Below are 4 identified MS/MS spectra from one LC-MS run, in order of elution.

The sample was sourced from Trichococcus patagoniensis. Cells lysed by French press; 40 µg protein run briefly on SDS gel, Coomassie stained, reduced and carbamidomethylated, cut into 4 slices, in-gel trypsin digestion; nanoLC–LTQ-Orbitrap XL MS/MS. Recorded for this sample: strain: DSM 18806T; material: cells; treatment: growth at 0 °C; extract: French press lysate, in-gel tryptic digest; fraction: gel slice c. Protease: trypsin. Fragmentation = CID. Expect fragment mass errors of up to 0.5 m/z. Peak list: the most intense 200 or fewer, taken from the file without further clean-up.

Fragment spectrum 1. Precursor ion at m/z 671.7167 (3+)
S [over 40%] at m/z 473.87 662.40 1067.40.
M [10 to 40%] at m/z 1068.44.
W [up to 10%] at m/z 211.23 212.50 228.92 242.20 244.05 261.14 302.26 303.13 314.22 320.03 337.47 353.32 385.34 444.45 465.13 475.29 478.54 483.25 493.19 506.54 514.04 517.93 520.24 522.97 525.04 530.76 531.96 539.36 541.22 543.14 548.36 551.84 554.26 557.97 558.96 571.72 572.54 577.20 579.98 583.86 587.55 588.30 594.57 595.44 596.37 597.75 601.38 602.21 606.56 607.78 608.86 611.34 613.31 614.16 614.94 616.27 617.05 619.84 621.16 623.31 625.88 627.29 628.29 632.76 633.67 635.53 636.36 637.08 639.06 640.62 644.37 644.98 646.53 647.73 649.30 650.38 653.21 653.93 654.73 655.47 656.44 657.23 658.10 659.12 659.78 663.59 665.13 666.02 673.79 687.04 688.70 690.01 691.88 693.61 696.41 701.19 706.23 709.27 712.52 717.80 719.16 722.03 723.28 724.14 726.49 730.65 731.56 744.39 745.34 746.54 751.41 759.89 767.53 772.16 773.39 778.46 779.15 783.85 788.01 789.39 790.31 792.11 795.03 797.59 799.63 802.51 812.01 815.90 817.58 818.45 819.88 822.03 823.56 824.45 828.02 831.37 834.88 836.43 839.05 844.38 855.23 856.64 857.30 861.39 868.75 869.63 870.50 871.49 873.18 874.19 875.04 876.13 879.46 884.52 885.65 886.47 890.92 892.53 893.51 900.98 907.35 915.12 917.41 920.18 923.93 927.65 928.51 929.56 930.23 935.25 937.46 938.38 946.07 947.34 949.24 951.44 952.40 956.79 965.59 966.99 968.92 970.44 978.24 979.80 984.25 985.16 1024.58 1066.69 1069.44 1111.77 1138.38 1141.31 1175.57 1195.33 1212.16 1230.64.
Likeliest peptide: VLEVIERLDYRPNAVAR
ID confidence: probable, 90%
Next best: none found
Peak labels: 473.87 y(8)(2+); 557.97 y(14)(3+); 627.29 y(6); 628.29 y(6)+i; 920.18 b(16)(2+); 1067.40 b(9); 1068.44 b(9)+i

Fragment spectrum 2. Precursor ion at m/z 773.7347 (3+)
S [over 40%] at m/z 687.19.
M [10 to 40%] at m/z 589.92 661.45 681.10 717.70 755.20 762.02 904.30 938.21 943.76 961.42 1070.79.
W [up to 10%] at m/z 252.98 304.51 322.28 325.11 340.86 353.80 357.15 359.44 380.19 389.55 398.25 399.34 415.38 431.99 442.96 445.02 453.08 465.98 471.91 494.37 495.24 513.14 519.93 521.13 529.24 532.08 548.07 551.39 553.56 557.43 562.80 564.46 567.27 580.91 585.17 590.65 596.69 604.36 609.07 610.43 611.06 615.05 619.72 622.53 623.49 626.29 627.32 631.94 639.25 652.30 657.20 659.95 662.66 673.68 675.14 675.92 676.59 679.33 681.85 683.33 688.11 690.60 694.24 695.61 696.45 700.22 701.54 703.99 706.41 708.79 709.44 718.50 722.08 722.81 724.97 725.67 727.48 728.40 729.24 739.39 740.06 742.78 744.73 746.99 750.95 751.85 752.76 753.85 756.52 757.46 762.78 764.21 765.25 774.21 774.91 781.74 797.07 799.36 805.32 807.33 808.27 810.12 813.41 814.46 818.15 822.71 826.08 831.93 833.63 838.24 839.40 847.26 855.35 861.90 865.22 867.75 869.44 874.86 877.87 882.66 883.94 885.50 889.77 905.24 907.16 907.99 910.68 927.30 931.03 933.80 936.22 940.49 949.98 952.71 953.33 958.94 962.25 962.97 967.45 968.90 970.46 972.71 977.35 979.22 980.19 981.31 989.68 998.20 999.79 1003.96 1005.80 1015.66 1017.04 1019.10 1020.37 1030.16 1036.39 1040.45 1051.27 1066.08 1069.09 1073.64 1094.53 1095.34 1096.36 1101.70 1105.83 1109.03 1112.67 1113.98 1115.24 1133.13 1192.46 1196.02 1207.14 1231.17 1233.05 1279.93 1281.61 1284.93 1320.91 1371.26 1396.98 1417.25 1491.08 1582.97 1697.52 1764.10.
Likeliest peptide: TGAIDRSVM[+15.9949]FINLANDPAIER
ID confidence: probable, 90%
Next best: none found
Peak labels: 604.36 b(11)(2+) or y(11)-H2O(2+); 661.45 b(12)(2+); 687.19 y(12)(2+); 717.70 b(13)(2+); 810.12 y(14)(2+); 814.46 y(7); 867.75 b(16)(2+); 885.50 y(8); 1112.67 y(10)

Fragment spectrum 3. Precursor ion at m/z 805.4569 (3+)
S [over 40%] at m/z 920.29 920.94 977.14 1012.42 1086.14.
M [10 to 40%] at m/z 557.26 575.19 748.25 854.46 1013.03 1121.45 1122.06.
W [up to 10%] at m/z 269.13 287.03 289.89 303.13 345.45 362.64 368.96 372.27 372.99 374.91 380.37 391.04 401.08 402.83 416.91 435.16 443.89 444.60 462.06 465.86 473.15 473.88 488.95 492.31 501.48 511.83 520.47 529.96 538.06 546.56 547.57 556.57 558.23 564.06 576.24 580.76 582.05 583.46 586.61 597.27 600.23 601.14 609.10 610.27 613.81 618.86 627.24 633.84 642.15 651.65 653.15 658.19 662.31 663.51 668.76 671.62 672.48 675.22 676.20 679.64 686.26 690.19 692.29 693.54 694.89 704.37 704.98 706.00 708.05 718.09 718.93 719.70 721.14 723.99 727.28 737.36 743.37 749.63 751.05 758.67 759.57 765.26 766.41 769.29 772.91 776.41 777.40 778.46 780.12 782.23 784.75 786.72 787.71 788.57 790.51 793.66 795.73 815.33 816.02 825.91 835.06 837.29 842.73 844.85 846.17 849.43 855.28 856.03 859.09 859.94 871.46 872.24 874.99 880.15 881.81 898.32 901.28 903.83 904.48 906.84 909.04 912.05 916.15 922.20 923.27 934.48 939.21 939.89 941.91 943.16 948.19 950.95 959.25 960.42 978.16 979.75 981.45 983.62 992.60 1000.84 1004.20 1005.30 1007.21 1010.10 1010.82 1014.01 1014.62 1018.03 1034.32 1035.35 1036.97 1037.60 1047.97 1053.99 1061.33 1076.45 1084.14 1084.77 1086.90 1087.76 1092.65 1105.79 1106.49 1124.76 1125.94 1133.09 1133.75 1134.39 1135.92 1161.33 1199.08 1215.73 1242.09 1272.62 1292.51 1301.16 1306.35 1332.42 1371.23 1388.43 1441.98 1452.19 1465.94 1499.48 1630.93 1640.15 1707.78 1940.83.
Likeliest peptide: TAAFALPILQNLTEEGTAGKGAIK
ID confidence: probable, 90%
Next best: none found
Peak labels: 391.04 b(4); 557.26 b(6)-H2O; 558.23 b(6)-H2O+i; 575.19 b(6); 576.24 b(6)+i; 748.25 y(22)(3+); 920.94 y(18)(2+); 977.14 y(19)(2+); 1012.42 y(20)(2+); 1086.14 y(21)(2+); 1121.45 y(22)(2+); 1134.39 b(23)(2+)

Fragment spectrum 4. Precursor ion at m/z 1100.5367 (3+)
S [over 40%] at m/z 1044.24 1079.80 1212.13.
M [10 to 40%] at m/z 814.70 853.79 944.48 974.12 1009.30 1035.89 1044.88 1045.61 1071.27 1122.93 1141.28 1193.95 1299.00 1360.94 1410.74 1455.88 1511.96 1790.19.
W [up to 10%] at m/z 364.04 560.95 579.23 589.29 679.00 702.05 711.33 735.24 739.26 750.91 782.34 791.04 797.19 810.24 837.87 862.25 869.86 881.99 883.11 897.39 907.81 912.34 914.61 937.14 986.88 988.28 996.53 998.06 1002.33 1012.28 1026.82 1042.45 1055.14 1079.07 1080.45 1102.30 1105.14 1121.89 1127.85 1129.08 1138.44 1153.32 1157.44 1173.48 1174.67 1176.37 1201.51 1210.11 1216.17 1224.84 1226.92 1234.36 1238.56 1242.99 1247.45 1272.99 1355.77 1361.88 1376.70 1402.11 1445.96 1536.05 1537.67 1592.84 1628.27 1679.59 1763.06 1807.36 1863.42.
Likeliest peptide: GYSTAVGDEGGFAPNLGSNEEGFEVIIEAIEK
ID confidence: confident, 99%
Next best: none found
Peak labels: 579.23 b(6); 589.29 y(5); 853.79 y(15)(2+); 914.61 y(8); 1035.89 y(19)-H2O(2+) or y(19)-NH3(2+); 1044.24 y(19)(2+); 1071.27 y(20)-H2O(2+); 1079.80 y(20)(2+); 1129.08 b(23)(2+); 1141.28 b(12); 1193.95 b(24)(2+); 1360.94 y(26)(2+); 1376.70 y(12); 1410.74 y(27)(2+); 1455.88 b(29)(2+)